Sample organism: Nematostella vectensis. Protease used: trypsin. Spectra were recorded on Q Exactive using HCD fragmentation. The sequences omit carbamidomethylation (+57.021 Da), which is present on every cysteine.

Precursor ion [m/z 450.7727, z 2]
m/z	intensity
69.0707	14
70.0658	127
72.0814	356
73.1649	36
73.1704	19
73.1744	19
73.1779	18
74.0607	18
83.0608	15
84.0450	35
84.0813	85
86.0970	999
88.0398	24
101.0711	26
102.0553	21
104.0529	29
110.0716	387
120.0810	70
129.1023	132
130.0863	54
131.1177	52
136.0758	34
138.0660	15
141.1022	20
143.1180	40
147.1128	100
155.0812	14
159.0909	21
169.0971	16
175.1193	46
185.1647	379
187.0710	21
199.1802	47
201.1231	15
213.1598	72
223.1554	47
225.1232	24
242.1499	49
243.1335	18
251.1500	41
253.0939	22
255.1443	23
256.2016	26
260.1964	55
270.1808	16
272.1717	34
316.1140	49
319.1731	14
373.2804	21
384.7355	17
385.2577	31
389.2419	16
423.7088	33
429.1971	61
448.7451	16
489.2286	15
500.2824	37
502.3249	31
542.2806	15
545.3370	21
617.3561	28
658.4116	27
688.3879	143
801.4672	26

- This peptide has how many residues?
  8 residues in total.

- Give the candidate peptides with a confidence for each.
  * VIADELLK (confident)

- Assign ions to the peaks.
  147.1128 is y1, 260.1964 is y2, 373.2804 is y3, 502.3249 is y4, 617.3561 is y5, 688.3879 is y6, 801.4672 is y7, 213.1598 is b2, 129.1023 is y1-H2O, 130.0863 is y1-NH3, 185.1647 is a2, 256.2016 is a3, 187.0710 is internal-AD, 225.1232 is internal-EL-H2O, 243.1335 is internal-EL, 316.1140 is internal-ADE, 429.1971 is internal-IADE, 72.0814 is V immonium, 84.0450 is E-H2O immonium, 84.0813 is K-NH3 immonium, 86.0970 is L/I immonium, 88.0398 is D immonium, 102.0553 is E immonium

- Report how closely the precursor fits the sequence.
  Against the calculated m/z of 450.7737, the error is -2.1 ppm.

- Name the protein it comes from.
  Uncharacterized protein (NEMVEDRAFT_v1g169148, A7SD31), residues 17 to 24.

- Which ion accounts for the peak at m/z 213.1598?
  m/z: 213.1598 | Ion: b2 | Description: the first 2 residues (VI), charge 1+

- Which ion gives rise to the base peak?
  m/z 86.0970: L/I immonium, the immonium ion of leucine or isoleucine.